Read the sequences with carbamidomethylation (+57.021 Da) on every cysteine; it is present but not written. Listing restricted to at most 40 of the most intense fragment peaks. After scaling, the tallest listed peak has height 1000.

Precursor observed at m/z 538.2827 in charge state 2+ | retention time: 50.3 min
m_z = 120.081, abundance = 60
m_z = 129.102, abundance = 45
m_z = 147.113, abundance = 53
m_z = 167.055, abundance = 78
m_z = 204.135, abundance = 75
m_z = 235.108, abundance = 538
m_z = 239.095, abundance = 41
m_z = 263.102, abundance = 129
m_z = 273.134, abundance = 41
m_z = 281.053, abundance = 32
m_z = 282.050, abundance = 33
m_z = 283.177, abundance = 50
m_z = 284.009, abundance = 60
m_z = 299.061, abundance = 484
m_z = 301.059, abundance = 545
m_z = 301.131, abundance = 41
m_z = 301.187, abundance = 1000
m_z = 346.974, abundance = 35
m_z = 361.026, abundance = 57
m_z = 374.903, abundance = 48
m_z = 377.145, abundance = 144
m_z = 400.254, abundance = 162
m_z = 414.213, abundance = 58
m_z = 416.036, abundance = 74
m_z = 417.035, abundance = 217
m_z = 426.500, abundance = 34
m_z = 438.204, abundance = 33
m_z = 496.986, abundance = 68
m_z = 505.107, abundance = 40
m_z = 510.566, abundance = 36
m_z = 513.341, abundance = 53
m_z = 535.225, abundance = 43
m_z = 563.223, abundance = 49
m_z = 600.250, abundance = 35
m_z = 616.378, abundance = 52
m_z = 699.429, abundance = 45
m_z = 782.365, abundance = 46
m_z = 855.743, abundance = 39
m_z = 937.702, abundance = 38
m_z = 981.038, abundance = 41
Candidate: DFNWIVPGK
Certainty: 99%
PTMs: none | Calculated monoisotopic mass: 1074.5498 Da | Mass error: +0.9 ppm | Protein's organism: Homo sapiens | Neutral mass: 1074.551 Da | Residues whose order the peaks leave open: D1-F2
What each peak is: 301.187 (y3+); 235.108 (a2+); 400.254 (y4+); 377.145 (b3+); 263.102 (b2+); 204.135 (y2+); 120.081 (imm F); 414.213 (int. NWI); 513.341 (y5+); 147.113 (y1+); 283.177 (y3-H2O+); 563.223 (b4+); 129.102 (y1-H2O+); 301.131 (int. NW); 273.134 (int. NW-CO)

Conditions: Sample source (organism): Homo sapiens. For these spectra the fragmentation method was HCD.